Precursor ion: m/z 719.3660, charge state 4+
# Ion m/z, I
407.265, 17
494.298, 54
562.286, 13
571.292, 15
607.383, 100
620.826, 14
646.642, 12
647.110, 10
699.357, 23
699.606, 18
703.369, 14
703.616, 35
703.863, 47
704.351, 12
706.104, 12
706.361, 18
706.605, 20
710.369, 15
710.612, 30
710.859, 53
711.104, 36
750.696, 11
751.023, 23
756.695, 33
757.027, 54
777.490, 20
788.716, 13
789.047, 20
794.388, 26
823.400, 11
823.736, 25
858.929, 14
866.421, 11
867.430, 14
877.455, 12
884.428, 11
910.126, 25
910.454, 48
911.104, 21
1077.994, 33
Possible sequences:
  KIEPELEGSSAVTSHDSS[Formyl]TNGLISFIK (very weak)
  KIEPELEGSSAVTSHDSST[Formyl]NGLISFIK (very weak)
Positional isomers that this scan does not fully resolve.
Precursor neutral mass: 2873.435 Da
Explained peaks for the leading candidate: 607.38 y5; 757.03 b22^3 isotope; 494.30 y4; 910.45 b26^3 isotope; 756.70 b22^3; 1077.99 b21^2; 794.39 b23^3; 910.13 b26^3; 823.74 b24^3 isotope; 777.49 y7; 407.27 y3; 571.29 b11^2; 858.93 y16-17^2; 620.83 b12^2; 562.29 b11-18^2; 884.43 b17^2; 823.40 b24^3

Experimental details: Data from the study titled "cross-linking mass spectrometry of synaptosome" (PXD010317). organism=Mus musculus. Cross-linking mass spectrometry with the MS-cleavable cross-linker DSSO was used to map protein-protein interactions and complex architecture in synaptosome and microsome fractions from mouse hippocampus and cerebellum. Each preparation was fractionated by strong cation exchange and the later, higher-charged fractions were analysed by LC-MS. Sample details: run type: fraction series; strain: C57BL/6; material: cerebellum; extract: synaptosome fraction; treatment: DSSO cross-linking; fraction: SCX fraction 17. Proteolysis: trypsin. These are CID spectra acquired on LTQ Orbitrap Elite.